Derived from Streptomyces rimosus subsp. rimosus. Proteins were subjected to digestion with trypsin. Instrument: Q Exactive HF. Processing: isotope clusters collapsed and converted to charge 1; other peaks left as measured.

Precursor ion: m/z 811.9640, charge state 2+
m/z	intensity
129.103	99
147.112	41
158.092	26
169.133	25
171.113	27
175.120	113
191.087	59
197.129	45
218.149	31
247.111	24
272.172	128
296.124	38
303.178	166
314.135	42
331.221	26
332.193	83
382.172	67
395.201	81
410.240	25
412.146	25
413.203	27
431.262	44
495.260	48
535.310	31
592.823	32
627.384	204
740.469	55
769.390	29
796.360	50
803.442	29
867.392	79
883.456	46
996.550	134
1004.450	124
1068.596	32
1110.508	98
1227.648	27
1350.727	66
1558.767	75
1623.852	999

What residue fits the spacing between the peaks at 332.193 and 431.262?
The difference is 99.069, which corresponds to valine (V), residue mass 99.068.

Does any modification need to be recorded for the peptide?
No, there is none to report.

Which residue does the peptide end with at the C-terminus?
K (lysine).

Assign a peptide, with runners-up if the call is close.
KLQNADNVLPVVNAK 99%

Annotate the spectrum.
129.103 -> y1-H2O | 147.112 -> y1 | 218.149 -> y2 | 332.193 -> y3 | 410.240 -> int. PVVN | 431.262 -> y4 | 627.384 -> y6 | 740.469 -> y7 | 803.442 -> parent-NH3 2+ | 883.456 -> b8 | 996.550 -> b9 | 1068.596 -> y10

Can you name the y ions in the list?
y1, y2, y3, y4, y6, y7 and y10.

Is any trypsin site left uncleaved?
Cleavage did not occur after K1; the total is 1.

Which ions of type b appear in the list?
b8 and b9.

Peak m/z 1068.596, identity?
The peak at m/z 1068.596 comes from y10, that is, the last 10 residues (DNVLPVVNAK), charge 1+.